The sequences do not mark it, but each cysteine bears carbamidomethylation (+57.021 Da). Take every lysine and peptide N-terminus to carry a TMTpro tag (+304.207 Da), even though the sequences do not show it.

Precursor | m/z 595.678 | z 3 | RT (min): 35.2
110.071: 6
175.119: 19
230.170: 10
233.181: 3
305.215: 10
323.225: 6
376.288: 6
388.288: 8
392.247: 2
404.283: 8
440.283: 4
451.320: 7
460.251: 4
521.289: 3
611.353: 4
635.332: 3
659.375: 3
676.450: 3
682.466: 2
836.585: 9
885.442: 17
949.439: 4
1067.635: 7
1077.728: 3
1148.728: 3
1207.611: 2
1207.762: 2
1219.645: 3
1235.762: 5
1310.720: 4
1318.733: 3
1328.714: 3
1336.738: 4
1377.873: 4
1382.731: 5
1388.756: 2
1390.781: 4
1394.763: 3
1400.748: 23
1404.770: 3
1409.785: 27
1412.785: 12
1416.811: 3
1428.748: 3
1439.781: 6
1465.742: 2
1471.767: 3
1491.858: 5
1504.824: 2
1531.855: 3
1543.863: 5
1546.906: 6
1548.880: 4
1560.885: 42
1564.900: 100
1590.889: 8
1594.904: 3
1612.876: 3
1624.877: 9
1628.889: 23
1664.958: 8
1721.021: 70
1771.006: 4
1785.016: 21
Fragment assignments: [(175.12, "y1"), (305.22, "cleaved tag"), (376.29, "a1"), (404.28, "b1"), (836.59, "b2"), (885.44, "y8-CH4SO"), (949.44, "y8"), (1148.73, "b5"), (1207.76, "a6"), (1235.76, "b6"), (1546.91, "b9-CH4SO"), (1785.02, "prec")]
Candidate: VKPTNSM[Oxidation]IDR
Probability correct: 90%
Could also be: nothing close
Modified residues: oxidation on M7 | Calculated mass: 1784.0111 Da | Order not shown by the fragments: P3-N5, M7-D9

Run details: Material from Rattus norvegicus was analysed. Conditions of this sample: material: hippocampus; time: young adult (8 weeks old at start); tmt mix: ethanol gavage and water gavage rats; fraction: 11. Digestion was done with trypsin. Spectrometer: Q Exactive HF.